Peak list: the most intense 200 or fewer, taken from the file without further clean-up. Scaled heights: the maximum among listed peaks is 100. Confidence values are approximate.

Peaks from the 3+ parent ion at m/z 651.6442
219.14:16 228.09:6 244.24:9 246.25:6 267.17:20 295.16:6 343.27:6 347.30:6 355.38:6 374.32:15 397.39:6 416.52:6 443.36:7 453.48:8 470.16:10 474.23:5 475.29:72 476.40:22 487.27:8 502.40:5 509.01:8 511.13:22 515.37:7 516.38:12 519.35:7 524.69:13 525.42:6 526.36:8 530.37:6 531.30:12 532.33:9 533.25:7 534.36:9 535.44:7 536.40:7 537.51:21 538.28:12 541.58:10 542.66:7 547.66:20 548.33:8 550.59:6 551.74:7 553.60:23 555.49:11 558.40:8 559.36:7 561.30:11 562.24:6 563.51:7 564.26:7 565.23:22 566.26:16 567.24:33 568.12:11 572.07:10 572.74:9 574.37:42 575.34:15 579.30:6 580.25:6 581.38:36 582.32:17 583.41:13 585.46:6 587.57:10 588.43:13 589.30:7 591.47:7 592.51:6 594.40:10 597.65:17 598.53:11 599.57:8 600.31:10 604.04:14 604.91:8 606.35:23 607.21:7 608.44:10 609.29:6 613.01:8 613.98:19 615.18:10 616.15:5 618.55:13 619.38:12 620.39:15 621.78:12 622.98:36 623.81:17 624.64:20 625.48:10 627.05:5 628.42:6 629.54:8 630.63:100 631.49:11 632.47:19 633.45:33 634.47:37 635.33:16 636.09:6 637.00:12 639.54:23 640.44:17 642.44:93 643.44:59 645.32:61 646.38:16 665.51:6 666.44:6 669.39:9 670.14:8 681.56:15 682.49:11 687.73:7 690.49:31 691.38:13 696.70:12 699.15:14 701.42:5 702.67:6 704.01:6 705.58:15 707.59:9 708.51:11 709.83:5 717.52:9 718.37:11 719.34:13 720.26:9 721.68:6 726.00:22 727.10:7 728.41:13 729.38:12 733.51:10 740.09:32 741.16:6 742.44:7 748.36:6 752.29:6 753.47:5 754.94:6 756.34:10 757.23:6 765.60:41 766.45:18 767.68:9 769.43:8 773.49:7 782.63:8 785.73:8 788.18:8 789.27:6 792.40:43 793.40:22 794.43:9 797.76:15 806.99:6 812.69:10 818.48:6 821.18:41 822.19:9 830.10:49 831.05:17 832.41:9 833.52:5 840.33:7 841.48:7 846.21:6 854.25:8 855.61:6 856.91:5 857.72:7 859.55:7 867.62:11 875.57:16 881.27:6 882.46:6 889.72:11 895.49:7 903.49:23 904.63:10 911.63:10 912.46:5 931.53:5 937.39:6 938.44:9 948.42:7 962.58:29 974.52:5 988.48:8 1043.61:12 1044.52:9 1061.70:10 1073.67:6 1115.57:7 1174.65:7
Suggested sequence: YMEHEKETLM[Oxidation]AVTQAR
Chance of being right: 99%
Lower-ranked matches: n/a
PTMs: oxidation on M10
Calculated mass: 1951.9132 Da
Precursor error: -1.2 ppm
Bond coverage: 11 of 15
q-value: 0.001
Assigned peaks: 246.25 = y2 | 267.17 = a2 | 295.16 = b2 | 374.32 = y3 | 475.29 = y4 | 476.40 = y4 13C | 561.30 = b4 | 574.37 = y5 | 575.34 = y5 13C | 581.38 = b9^2+ | 632.47 = y11^2+ | 645.32 = y6 | 646.38 = y6 13C | 690.49 = b11^2+ | 740.09 = b12^2+ | 765.60 = y13^2+ | 792.40 = y7 | 793.40 = y7 13C | 830.10 = y14^2+ | 895.49 = y15^2+

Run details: Organisms in this study: Bathymodiolus thermophilus and Bathymodiolus azoricus. Sample conditions: material: gill tissue. Digestion of the proteins employed trypsin. Fragment m/z values are accurate only to about 0.5.